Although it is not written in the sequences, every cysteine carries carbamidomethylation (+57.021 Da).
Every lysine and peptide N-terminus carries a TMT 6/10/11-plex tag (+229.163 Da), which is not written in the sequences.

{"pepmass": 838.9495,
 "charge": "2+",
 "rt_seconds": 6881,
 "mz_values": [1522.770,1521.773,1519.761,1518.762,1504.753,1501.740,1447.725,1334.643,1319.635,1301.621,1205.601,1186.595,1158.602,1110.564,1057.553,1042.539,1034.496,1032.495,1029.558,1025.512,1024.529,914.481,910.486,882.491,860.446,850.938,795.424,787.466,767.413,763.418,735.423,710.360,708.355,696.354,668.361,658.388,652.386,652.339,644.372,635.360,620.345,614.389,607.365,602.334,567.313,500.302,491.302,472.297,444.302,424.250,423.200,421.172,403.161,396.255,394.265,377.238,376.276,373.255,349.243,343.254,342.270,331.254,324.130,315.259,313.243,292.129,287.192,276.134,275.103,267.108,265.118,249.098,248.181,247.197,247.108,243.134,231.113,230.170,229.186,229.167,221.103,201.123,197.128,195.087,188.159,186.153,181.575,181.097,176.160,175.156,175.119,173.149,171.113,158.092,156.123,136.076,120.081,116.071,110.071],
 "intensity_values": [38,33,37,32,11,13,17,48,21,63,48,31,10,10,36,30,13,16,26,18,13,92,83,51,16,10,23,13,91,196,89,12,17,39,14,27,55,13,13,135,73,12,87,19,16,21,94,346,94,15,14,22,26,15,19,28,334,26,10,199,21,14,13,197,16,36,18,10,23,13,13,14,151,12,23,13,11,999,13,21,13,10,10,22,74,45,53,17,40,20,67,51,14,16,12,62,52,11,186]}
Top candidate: IEYQFFEDK (99%)
Modifications: only the fixed ones
Formula: C74[13C]8H119N13[15N]2O22
Cleavages seen: 8 of 8
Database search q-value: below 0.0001
Protein's organism: Mus musculus
Explained peaks:
| m/z | ion |
|---|---|
| 376.28 | y1 |
| 491.30 | y2 |
| 620.35 | y3 |
| 767.41 | y4 |
| 914.48 | y5 |
| 1042.54 | y6 |
| 1205.60 | y7 |
| 1334.64 | y8 |
| 343.25 | b1 |
| 472.30 | b2 |
| 635.36 | b3 |
| 763.42 | b4 |
| 910.49 | b5 |
| 1057.55 | b6 |
| 1186.60 | b7 |
| 1301.62 | b8 |
| 602.33 | y3-H2O |
| 1024.53 | y6-H2O |
| 1025.51 | y6-NH3 |
| 315.26 | a1 |
| 444.30 | a2 |
| 607.37 | a3 |
| 735.42 | a4 |
| 882.49 | a5 |
| 1029.56 | a6 |
| 1158.60 | a7 |
| 276.13 | QF internal |
| 292.13 | YQ internal |
| 403.16 | EYQ-H2O internal |
| 421.17 | EYQ internal |
| 423.20 | QFF internal |
| 120.08 | immonium F |
| 136.08 | immonium Y |
| 230.17 | intact tag |

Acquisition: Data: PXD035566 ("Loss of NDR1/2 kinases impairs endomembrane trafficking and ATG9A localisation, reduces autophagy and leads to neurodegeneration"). Species of origin: Mus musculus. Sample conditions: strain: C57BL/6J background; material: hippocampus; time: postnatal day 20; extract: total proteome (phospho-enrichment flow-through), high-pH reversed-phase fraction; tmt mix: 5 control and 5 Ndr1/2 double knockout hippocampi; fraction: high-pH fraction 4. Proteins were digested with trypsin. Fragmentation by HCD; spectra measured on Orbitrap Eclipse.